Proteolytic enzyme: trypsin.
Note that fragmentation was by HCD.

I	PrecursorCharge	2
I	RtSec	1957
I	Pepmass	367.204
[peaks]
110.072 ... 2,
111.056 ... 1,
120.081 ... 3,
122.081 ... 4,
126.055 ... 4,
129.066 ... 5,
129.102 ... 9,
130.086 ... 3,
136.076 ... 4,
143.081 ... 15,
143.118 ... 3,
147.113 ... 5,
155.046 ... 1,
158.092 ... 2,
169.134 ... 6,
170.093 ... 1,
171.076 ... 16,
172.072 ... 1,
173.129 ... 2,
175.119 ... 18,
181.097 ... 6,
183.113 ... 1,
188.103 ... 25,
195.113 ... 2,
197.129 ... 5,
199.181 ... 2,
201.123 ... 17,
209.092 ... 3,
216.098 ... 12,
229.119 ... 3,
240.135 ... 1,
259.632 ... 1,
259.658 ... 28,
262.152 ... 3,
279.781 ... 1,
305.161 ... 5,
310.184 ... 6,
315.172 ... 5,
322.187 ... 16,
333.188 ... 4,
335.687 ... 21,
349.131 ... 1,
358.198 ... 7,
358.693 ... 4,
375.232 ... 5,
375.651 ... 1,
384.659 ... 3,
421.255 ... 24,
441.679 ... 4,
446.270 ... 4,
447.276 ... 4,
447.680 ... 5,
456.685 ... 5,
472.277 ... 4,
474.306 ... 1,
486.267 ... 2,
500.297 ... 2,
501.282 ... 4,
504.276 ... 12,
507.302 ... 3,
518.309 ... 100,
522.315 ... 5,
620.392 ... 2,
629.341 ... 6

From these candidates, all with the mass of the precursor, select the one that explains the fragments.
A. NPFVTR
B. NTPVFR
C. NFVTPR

Option B.

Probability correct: 98%
Annotated peaks: 120.081 (immonium F) | 158.092 (y1-NH3) | 169.134 (internal-PV-CO) | 175.119 (y1) | 188.103 (a2) | 197.129 (internal-PV) | 216.098 (b2) | 259.658 (y4²⁺) | 305.161 (y2-NH3) | 310.184 (y5²⁺) | 322.187 (y2) | 358.198 (precursor-H2O²⁺) | 358.693 (precursor-NH3²⁺) | 421.255 (y3) | 500.297 (y4-H2O) | 501.282 (y4-NH3) | 518.309 (y4)